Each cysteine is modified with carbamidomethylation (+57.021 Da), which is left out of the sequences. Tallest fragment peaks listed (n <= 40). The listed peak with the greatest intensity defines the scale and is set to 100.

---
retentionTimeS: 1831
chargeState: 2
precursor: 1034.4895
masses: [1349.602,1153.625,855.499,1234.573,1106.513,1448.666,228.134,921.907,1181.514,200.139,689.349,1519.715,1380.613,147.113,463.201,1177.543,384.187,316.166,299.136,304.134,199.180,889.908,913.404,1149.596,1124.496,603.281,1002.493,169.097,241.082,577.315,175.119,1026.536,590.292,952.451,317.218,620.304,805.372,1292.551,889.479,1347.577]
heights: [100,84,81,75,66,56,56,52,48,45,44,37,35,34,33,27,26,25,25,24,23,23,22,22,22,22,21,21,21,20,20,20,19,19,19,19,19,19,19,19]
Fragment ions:
147.113: y1+
317.218: y3+
689.349: y6+
1106.513: y10+
1177.543: y11+
1234.573: y12+
1349.602: y13+
1448.666: y14+
1519.715: y15+
228.134: b2+
620.304: b6+
384.187: b4-H2O+
603.281: b6-NH3+
200.139: a2+
Peptide candidates:
* NLSSFAVDGAGCTVNEEVAK - 99%
Elemental formula: C86H138N24O33S
Calculated mass: 2066.9579 Da
Error: +3.2 ppm
Share of listed intensity explained: 45%
Backbone bonds with an ion: 10 of 19
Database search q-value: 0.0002
Precursor neutral mass: 2066.964 Da
Stretches of unproven order: N1-L2, S3-F5, G11-V14, N15-E17, V18-A19

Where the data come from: The sample originates from Pocillopora acuta. The proteins had been digested by trypsin. The instrument in this experiment was Q Exactive HF; ions were fragmented by HCD.